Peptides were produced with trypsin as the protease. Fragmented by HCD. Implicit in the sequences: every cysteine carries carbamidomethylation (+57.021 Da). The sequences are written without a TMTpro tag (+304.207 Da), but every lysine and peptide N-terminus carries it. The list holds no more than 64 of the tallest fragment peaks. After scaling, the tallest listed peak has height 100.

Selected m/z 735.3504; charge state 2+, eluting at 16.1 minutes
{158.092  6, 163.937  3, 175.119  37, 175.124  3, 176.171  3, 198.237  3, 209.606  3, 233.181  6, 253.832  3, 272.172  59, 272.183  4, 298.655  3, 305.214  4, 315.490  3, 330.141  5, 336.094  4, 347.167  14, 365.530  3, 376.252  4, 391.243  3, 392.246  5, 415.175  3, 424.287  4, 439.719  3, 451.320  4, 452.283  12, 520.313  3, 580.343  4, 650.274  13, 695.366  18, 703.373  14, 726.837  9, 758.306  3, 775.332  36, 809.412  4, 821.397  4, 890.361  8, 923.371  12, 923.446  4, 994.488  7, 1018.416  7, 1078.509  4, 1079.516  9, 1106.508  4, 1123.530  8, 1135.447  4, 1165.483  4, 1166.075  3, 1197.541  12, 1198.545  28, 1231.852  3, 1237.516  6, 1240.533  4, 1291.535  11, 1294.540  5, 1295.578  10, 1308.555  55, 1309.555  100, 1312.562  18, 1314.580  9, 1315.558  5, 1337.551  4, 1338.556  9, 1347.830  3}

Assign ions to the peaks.
- y1, 175.119
- y3, 347.167
- y7, 775.332
- y8, 890.361
- y9, 1018.416
- b1, 452.283
- b2, 580.343
- b3, 695.366
- b4, 809.412
- b5, 923.446
- b6, 994.488
- b7, 1123.530
- b9, 1295.578
- y1-NH3, 158.092
- y3-NH3, 330.141
- y7-NH3, 758.306
- b7-NH3, 1106.508
- a1, 424.287
- precursor-NH3^2, 726.837
- cleaved tag, 305.214

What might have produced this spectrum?
1) FQDNNAEGDR (99%)

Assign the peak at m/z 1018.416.
m/z 1018.416 is identified as y9, representing the last 9 residues (QDNNAEGDR), charge 1+.

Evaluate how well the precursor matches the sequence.
From the calculated m/z, 735.3506, an error of -0.3 ppm follows.

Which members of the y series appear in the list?
y1, y3, y7, y8 and y9.